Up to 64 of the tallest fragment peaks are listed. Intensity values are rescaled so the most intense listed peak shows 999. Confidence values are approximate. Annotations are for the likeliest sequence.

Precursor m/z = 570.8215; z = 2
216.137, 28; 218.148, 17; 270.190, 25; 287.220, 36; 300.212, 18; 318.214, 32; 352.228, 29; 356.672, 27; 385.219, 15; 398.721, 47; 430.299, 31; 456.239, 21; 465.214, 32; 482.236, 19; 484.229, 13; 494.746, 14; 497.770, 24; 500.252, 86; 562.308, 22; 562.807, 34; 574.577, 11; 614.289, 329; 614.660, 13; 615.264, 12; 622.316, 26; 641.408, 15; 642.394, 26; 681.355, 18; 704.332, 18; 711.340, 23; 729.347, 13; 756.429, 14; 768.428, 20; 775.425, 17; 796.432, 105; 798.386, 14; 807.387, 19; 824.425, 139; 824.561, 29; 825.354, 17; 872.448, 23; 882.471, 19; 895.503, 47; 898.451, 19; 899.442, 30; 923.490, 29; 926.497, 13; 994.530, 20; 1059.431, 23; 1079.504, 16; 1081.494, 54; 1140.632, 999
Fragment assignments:
ion	m/z
p	1140.632
b5	614.289
b7	824.425
a7	796.432
b4	500.252
a8	895.503
y4	430.299
b8	923.490
b2	270.190
b9²⁺	497.770
b6	711.340
p-NH3²⁺	562.308
b9	994.530
b4-H2O	482.236
b7-NH3	807.387
y2	218.148
y6	641.408
b3	385.219
y7	756.429
Peptide call: RLDDNPLVAK
Est. probability: 99%
Other contenders: none in contention
Mods: none
Molecular formula: C49H85N15O16
Error: -1.2 ppm
Explained intensity: 72%
Residues the ladder does not order: R1-L2

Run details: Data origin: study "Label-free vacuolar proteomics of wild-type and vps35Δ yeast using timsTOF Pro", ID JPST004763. The sample was obtained from Saccharomyces cerevisiae. Sample details: strain: BY4741; material: isolated vacuoles; genotype: vps35 deletion; time: stationary phase. Proteins were digested with trypsin. Acquired on timsTOF Pro.